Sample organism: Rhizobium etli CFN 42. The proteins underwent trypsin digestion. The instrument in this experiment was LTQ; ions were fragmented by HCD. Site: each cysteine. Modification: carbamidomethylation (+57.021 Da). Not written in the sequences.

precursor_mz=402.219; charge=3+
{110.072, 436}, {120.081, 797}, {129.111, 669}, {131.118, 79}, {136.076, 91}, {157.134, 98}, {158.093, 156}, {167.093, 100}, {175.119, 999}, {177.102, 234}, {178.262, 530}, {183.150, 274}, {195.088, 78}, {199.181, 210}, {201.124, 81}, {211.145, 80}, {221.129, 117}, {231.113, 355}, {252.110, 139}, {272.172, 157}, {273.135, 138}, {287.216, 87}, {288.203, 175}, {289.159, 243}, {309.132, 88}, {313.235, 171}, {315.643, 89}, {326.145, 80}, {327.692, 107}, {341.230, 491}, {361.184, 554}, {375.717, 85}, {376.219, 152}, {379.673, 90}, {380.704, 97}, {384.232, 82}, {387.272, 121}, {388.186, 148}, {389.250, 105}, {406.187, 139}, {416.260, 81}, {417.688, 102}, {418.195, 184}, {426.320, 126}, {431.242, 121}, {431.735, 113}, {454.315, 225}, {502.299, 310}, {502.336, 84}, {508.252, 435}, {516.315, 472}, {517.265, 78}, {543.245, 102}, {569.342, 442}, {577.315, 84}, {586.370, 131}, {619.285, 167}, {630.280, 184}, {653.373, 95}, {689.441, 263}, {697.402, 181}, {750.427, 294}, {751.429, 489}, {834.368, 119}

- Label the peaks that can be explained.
  y1 (175.119), y3 (361.184), y4 (508.252), b3 (341.230), b4 (454.315), b5 (569.342), b6 (697.402), y1-NH3 (158.093), y5-NH3 (619.285), a3 (313.235), a4 (426.320), Imm-F (120.081)

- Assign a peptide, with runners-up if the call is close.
  RAILDQFGER
ID confidence: 0.99